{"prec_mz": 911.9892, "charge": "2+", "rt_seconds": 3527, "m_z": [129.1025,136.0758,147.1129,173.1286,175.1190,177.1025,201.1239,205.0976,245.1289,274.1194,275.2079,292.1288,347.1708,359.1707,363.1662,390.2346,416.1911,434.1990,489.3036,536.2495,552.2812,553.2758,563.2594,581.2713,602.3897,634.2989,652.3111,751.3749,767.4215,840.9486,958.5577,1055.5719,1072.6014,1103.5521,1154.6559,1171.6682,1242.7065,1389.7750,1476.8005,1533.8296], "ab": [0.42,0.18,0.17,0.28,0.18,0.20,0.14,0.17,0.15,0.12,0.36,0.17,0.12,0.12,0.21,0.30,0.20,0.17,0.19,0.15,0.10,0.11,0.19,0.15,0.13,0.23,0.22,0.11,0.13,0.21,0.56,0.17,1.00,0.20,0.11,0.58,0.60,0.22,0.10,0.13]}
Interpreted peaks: 129.1025 = y1-H2O, 147.1129 = y1, 177.1025 = int FG-CO, 205.0976 = int FG, 274.1194 = int FGS-H2O, 275.2079 = y2, 292.1288 = int FGS, 347.1708 = b4, 363.1662 = int AFGS, 390.2346 = y3, 416.1911 = b5-H2O, 434.1990 = b5, 489.3036 = y4, 553.2758 = a6, 563.2594 = b6-H2O, 581.2713 = b6, 602.3897 = y5, 634.2989 = b7-H2O, 652.3111 = b7, 751.3749 = b8, 767.4215 = y15²⁺, 840.9486 = y16²⁺, 958.5577 = y9, 1055.5719 = y10-NH3, 1072.6014 = y10, 1171.6682 = y11, 1242.7065 = y12, 1389.7750 = y13, 1476.8005 = y14, 1533.8296 = y15
First choice: AAFGSFAVNGPTTLVDKK - 0.99
Elemental formula: C83H131N21O25 | Error: +0.7 ppm | Backbone bonds with an ion: 13 of 17 | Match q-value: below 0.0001 | Source protein: Nuclear pore complex protein Nup50 (Nup50, Q9JIH2) | Protein positions: 110-127 | Residues whose order the peaks leave open: G10-T13

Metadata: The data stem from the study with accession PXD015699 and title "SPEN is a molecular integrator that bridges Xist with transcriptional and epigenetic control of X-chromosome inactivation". Derived from Mus musculus. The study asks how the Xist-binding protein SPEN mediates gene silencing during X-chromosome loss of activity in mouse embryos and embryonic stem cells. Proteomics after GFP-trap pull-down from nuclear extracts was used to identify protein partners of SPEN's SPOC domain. Sample conditions: material: nuclear extract; extract: GFP-trap immunoprecipitate. The proteins were cleaved with trypsin. Which instrument and fragmentation? Q Exactive HF-X and HCD.